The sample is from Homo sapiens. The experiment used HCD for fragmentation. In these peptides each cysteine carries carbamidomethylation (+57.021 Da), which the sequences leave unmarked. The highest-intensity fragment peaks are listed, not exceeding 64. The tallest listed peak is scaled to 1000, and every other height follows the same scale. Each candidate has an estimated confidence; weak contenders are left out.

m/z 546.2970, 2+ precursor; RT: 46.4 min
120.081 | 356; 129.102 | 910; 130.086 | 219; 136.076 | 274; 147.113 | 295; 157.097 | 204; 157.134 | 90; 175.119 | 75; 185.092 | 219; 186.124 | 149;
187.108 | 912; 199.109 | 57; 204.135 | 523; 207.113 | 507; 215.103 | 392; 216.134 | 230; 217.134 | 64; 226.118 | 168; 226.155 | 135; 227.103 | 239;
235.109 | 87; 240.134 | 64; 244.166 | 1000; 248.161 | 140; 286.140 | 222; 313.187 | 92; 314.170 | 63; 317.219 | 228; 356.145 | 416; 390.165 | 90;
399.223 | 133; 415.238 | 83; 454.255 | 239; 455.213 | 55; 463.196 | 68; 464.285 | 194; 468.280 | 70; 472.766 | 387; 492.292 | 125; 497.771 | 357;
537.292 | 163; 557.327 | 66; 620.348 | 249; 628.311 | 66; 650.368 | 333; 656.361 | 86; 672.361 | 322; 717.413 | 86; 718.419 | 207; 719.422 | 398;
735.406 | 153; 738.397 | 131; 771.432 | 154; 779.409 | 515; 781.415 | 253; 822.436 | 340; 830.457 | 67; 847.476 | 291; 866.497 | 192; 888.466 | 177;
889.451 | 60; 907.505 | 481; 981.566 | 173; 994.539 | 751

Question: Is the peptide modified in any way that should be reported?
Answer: Modifications to report: none.

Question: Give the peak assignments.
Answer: Imm-F = 120.081 | y1-H2O = 129.102 | y1-NH3 = 130.086 | y1 = 147.113 | a2 = 157.097 | b2 = 185.092 | y2-H2O = 186.124 | y2-NH3 = 187.108 | y2 = 204.135 | b3 = 313.187 | y3 = 317.219 | y7(2+) = 454.255 | internal-EWF = 463.196 | y4 = 464.285 | y8(2+) = 497.771 | parent-H2O(2+) = 537.292 | b5 = 628.311 | y5 = 650.368 | y6 = 779.409 | b7 = 888.466 | y7 = 907.505 | y8 = 994.539

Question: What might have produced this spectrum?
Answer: PSKEWFLGK
How sure: secure, 99%

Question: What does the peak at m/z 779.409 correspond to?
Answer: Assignment for m/z 779.409: y6, i.e. the last 6 residues (EWFLGK), charge 1+.

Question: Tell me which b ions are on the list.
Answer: b2, b3, b5 and b7.

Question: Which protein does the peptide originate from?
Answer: Beta-1,3-glucosyltransferase (B3GLCT, Q6Y288), residues 151 to 159.